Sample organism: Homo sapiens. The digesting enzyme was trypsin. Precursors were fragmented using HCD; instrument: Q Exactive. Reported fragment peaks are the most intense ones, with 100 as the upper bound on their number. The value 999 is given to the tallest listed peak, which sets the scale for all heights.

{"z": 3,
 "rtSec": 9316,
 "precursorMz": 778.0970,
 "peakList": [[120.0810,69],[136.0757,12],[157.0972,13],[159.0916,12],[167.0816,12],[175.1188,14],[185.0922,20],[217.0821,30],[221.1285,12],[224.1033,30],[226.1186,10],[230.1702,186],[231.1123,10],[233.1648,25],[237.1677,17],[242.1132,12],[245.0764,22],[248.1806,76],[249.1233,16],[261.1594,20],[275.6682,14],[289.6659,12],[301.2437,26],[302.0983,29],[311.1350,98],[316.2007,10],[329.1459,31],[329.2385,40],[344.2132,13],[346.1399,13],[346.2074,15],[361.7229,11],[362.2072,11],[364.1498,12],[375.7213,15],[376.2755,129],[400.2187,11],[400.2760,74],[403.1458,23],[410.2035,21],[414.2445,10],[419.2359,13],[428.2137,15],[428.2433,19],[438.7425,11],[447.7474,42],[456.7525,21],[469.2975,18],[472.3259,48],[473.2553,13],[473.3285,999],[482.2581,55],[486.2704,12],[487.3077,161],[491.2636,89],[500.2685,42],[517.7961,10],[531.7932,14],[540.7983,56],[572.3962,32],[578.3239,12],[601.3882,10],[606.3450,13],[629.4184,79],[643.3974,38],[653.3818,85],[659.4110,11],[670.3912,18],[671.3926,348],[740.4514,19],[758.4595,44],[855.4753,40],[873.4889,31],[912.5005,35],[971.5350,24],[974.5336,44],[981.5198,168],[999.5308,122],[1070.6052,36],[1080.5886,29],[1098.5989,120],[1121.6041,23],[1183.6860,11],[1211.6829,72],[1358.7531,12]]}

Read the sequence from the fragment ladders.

For precursor m/z 778.0970 and charge 3+: neutral mass 2331.269 Da.

y series (read from the C-terminus; start 19.018, water plus a proton):
y1 376.2755: +357.2577 = K(+229.16)
y2 473.3285: +97.0530 = P
y3 572.3962: +99.0677 = V
y4 629.4184: +57.0222 = G
y5 758.4595: +129.0411 = E
y6 873.4889: +115.0294 = D
y7 974.5336: +101.0447 = T
y8 1121.6041: +147.0705 = F
Subtracting the last y ion from MH+: 1210.67 = a gap (residues unknown)

b ions in order from the N-terminus, measured from a proton (1.007):
b1 329.2385: +328.2312 = V with the terminal +229.16
b2 400.2760: +71.0375 = A
b3 487.3077: +87.0317 = S
b5 671.3926: +184.0849 = perhaps P + S (order unknown)
b7 855.4753: +184.0827 = perhaps P + S (order unknown)
b8 912.5005: +57.0252 = G
b9 999.5308: +87.0303 = S
b10 1098.5989: +99.0681 = V
b11 1211.6829: +113.0840 = L/I
b12 1358.7531: +147.0702 = F

So far the sequence reads [TMT6plex]-VAS<gap 184.0849><gap 184.0827>GSVLFTDEGVPK[TMT6plex], with masses in place of the unread parts. Read L as L or I.

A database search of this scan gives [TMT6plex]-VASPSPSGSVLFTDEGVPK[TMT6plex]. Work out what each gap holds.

PS accounts for the 184.0849 gap (calc. 184.085).
PS accounts for the 184.0827 gap (calc. 184.085).
The whole peptide comes to 2331.273 Da, against 2331.269 measured.

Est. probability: 0.99
Peak labels:
  120.0810 imm(F)
  157.0972 int. GV
  167.0816 int. SP-18
  185.0922 int. SP
  217.0821 int. TD
  221.1285 int. FT-28
  224.1033 int. PSG-18
  230.1702 cleaved tag
  231.1123 int. FT-18
  233.1648 int. LF-28
  237.1677 y(2)^2+
  242.1132 int. PSG
  245.0764 int. DE
  249.1233 int. FT
  261.1594 int. LF
  301.2437 a(1)
  302.0983 int. DEG
  329.1459 int. SPSG
  329.2385 b(1)
  346.1399 int. FTD-18
  362.2072 int. LFT
  364.1498 int. FTD
  376.2755 y(1)
  400.2760 b(2)
  403.1458 int. TDEG
  428.2137 int. PSGSV
  428.2433 y(6)-18^2+
  469.2975 b(3)-18
  473.3285 y(2)
  487.3077 b(3)
  572.3962 y(3)
  629.4184 y(4)
  643.3974 a(5)
  653.3818 b(5)-18
  671.3926 b(5)
  740.4514 y(5)-18
  758.4595 y(5)
  855.4753 b(7)
  873.4889 y(6)
  912.5005 b(8)
  971.5350 a(9)
  974.5336 y(7)
  981.5198 b(9)-18
  999.5308 b(9)
  1070.6052 a(10)
  1080.5886 b(10)-18
  1098.5989 b(10)
  1121.6041 y(8)
  1183.6860 a(11)
  1211.6829 b(11)
  1358.7531 b(12)